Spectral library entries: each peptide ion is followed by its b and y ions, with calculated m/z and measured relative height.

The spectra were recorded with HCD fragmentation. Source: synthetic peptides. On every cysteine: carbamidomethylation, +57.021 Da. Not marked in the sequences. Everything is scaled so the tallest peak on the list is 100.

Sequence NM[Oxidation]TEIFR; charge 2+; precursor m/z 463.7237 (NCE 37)
175.119 (64) = y1+
262.086 (26) = b2+
322.187 (83) = y2+
333.184 (1) = y5++
363.133 (1) = b3+
435.271 (100) = y3+
492.176 (1) = b4+
564.314 (99) = y4+
665.362 (85) = y5+
812.397 (1) = y6+

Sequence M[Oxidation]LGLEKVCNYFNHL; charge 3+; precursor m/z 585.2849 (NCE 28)
132.102 (10) = y1+
261.127 (30) = b2+
269.161 (25) = y2+
318.148 (9) = b3+
383.204 (13) = y3+
530.272 (15) = y4+
597.790 (16) = y9++
662.311 (16) = y10++
688.370 (6) = b6+
693.336 (8) = y5+
718.853 (11) = y11++
747.364 (100) = y12++
803.906 (15) = y13++
807.378 (7) = y6+
967.409 (15) = y7+
1066.477 (10) = y8+

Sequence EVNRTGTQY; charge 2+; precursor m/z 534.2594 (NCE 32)
182.081 (100) = y1+
229.118 (6) = b2+
310.140 (44) = y2+
411.187 (5) = y3+
499.262 (15) = b4+
600.310 (12) = b5+
657.331 (9) = b6+
758.379 (45) = b7+
839.401 (53) = y7+
886.438 (40) = b8+

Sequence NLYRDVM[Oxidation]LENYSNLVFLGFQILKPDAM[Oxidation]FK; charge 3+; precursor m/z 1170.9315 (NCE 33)
147.113 (9) = y1+
147.594 (3) = y2++
228.134 (19) = b2+
294.181 (18) = y2+
391.198 (5) = b3+
441.217 (5) = y3+
454.718 (4) = b7++
512.254 (31) = y4+
547.299 (8) = b4+
575.782 (12) = b9++
632.803 (21) = b10++
662.326 (12) = b5+
677.365 (6) = y11++
705.876 (12) = y12++
714.335 (47) = b11++
724.333 (97) = y6+
757.851 (12) = b12++
761.394 (20) = b6+
762.418 (21) = y13++
814.872 (16) = b13++
835.952 (12) = y14++
852.428 (37) = y7+
871.414 (100) = b14++
908.429 (22) = b7+
920.949 (12) = b15++
965.512 (33) = y8+
994.483 (10) = b16++
1021.514 (24) = b8+
1078.597 (14) = y9+
1150.556 (50) = b9+
1206.655 (11) = y10+
1264.599 (23) = b10+
1353.724 (11) = y11+
1410.745 (38) = y12+
1427.662 (13) = b11+
1514.694 (11) = b12+
1523.829 (10) = y13+
1670.897 (16) = y14+
1741.821 (6) = b14+
1840.890 (7) = b15+

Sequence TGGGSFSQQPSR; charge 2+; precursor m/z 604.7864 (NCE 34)
159.076 (30) = b2+
175.119 (13) = y1+
216.098 (15) = b3+
262.151 (6) = y2+
273.119 (13) = b4+
359.204 (100) = y3+
360.151 (7) = b5+
425.214 (3) = y7++
487.262 (32) = y4+
507.220 (3) = b6+
525.752 (3) = y10++
554.263 (8) = y11++
615.321 (33) = y5+
702.353 (90) = y6+
849.421 (58) = y7+
936.453 (26) = y8+
993.475 (20) = y9+
1050.496 (28) = y10+
1107.518 (12) = y11+

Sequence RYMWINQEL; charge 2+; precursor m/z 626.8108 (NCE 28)
132.102 (24) = y1+
451.212 (36) = b3+
561.263 (20) = b8++
637.292 (69) = b4+
750.376 (100) = b5+
864.419 (62) = b6+
992.477 (62) = b7+
1121.520 (32) = b8+

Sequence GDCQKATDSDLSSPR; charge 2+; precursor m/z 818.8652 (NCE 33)
173.056 (6) = b2+
175.119 (3) = y1+
272.172 (11) = y2+
333.086 (27) = b3+
359.204 (7) = y3+
446.236 (8) = y4+
461.145 (10) = b4+
559.320 (33) = y5+
588.796 (14) = y11++
589.240 (2) = b5+
652.826 (1) = y12++
660.277 (19) = b6+
674.347 (5) = y6+
732.841 (23) = y13++
761.379 (29) = y7+
790.354 (2) = y14++
876.406 (24) = y8+
977.453 (60) = y9+
1048.491 (100) = y10+
1078.411 (4) = b10+
1176.585 (30) = y11+
1191.495 (1) = b11+
1304.644 (4) = y12+
1365.559 (1) = b13+

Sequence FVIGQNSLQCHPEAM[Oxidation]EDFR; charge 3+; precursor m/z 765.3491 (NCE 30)
175.119 (13) = y1+
247.144 (100) = b2+
322.187 (94) = y2+
360.228 (6) = b3+
417.250 (4) = b4+
437.214 (7) = y3+
505.716 (7) = y8++
545.308 (2) = b5+
566.257 (4) = y4+
574.245 (4) = y9++
654.261 (7) = y10++
713.292 (4) = y5+
718.290 (5) = y11++
746.383 (2) = b7+
774.832 (12) = y12++
818.348 (18) = y13++
875.370 (30) = y14++
913.372 (3) = y7+
939.399 (5) = y15++
967.910 (60) = y16++
1010.425 (41) = y8+
1024.452 (35) = y17++
1147.484 (7) = y9+
1307.514 (5) = y10+
1435.573 (3) = y11+

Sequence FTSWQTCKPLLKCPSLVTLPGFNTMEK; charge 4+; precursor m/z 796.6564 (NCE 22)
147.113 (1) = y1+
249.123 (5) = b2+
462.218 (69) = y8++
518.760 (6) = y9++
522.235 (1) = b4+
612.304 (1) = b15+++
622.286 (1) = y5+
625.305 (1) = b10++
649.999 (3) = b16+++
683.022 (6) = b17+++
683.369 (8) = y18+++
715.720 (1) = y19+++
716.704 (15) = b18+++
754.399 (6) = b19+++
769.355 (4) = y6+
826.376 (7) = y7+
845.444 (1) = y22+++
923.429 (100) = y8+
974.495 (7) = b16++
979.167 (1) = y25+++
1024.029 (8) = b17++
1024.550 (11) = y18++
1036.513 (3) = y9+
1039.467 (2) = b8+
1073.076 (2) = y19++
1074.553 (18) = b18++
1131.095 (12) = b19++
1137.561 (5) = y10+

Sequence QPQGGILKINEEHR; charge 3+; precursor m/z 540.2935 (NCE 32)
175.119 (59) = y1+
226.119 (36) = b2+
312.178 (44) = y2+
399.199 (9) = y6++
441.220 (15) = y3+
463.246 (38) = y7++
519.788 (58) = y8++
570.263 (30) = y4+
576.330 (7) = y9++
604.841 (39) = y10++
633.352 (95) = y11++
684.306 (100) = y5+
697.381 (46) = y12++
797.390 (77) = y6+
925.485 (34) = y7+
1038.569 (9) = y8+

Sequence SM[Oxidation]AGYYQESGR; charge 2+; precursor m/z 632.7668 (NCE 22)
175.119 (2) = y1+
232.140 (7) = y2+
235.075 (65) = b2+
306.112 (32) = b3+
319.172 (13) = y3+
363.133 (14) = b4+
448.215 (16) = y4+
451.704 (1) = y7++
515.733 (7) = y9++
526.197 (21) = b5+
576.274 (26) = y5+
589.251 (10) = y10++
689.260 (8) = b6+
739.337 (53) = y6+
817.319 (5) = b7+
902.400 (21) = y7+
946.361 (4) = b8+
959.422 (51) = y8+
1030.459 (100) = y9+
1033.393 (2) = b9+
1090.415 (1) = b10+

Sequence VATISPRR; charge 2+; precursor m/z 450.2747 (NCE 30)
171.113 (40) = b2+
175.119 (100) = y1+
258.156 (7) = y4++
272.160 (25) = b3+
365.222 (52) = y6++
400.741 (58) = y7++
428.273 (8) = y3+
515.305 (30) = y4+
628.389 (6) = y5+
725.430 (19) = b7+
729.437 (23) = y6+
800.474 (8) = y7+

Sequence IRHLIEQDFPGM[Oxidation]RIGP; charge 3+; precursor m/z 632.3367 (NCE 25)
116.071 (6) = y1+
173.092 (8) = y2+
260.671 (1) = b4++
270.192 (2) = b2+
286.176 (1) = y3+
317.213 (3) = b5++
372.197 (76) = y7++
381.735 (7) = b6++
407.251 (2) = b3+
442.277 (2) = y4+
445.731 (9) = y8++
445.764 (9) = b7++
503.277 (99) = b8++
520.335 (7) = b4+
567.274 (2) = y10++
576.812 (56) = b9++
589.313 (2) = y5+
625.338 (6) = b10++
633.419 (13) = b5+
646.334 (14) = y6+
653.849 (1) = b11++
688.337 (1) = y12++
727.366 (2) = b12++
743.387 (100) = y7+
762.462 (8) = b6+
805.417 (3) = b13++
813.409 (2) = y14++
861.959 (6) = b14++
890.455 (15) = y8+
890.470 (15) = b15++
891.459 (7) = y15++
1005.548 (22) = b8+
1133.541 (2) = y10+
1152.616 (20) = b9+
1262.583 (1) = y11+

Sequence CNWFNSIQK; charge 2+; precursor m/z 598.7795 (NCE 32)
147.113 (69) = y1+
275.081 (93) = b2+
275.171 (37) = y2+
388.255 (12) = y3+
461.160 (37) = b3+
475.287 (36) = y4+
589.330 (70) = y5+
736.399 (89) = y6+
922.478 (100) = y7+